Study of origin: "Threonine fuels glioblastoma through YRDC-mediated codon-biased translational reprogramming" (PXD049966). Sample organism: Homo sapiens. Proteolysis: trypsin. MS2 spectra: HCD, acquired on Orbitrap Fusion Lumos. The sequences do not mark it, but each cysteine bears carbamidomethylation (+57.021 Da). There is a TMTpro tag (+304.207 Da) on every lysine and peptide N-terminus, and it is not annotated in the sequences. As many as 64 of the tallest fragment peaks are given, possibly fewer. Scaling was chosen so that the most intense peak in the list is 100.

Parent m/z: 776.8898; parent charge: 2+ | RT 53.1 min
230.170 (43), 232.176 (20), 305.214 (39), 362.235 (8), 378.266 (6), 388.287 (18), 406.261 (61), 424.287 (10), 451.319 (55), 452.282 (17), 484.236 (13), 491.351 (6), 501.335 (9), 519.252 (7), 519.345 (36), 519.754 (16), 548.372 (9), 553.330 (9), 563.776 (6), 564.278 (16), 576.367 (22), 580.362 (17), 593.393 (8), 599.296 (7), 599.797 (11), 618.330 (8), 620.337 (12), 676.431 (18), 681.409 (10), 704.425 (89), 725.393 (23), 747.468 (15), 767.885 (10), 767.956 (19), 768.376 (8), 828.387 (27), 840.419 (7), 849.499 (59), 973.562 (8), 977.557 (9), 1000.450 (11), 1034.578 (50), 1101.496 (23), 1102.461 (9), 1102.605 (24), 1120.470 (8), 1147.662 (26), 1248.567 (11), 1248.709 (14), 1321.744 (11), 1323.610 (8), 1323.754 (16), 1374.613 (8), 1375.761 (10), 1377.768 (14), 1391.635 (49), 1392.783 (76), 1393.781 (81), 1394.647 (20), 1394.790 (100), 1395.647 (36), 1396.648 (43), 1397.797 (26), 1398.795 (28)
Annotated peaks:
| m/z | ion |
|---|---|
| 451.32 | y1+ +K |
| 725.39 | y3+ +CN |
| 840.42 | y4+ +D |
| 1000.45 | y5+ +C |
| 1101.50 | y6+ +T |
| 452.28 | b1+ +F |
| 553.33 | b2+ +T |
| 828.39 | b4+ +CD |
| 1102.46 | b6+ +CN |
| 424.29 | a1+ |
| 767.89 | precursor-H2O++ |
| 768.38 | precursor-NH3++ |
| 305.21 | whole tag |
Candidate sequences:
* FTCDCNK	90%
Precursor error: -1.3 ppm
Bond coverage: 5 of 6
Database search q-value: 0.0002
Measured neutral mass: 1551.765 Da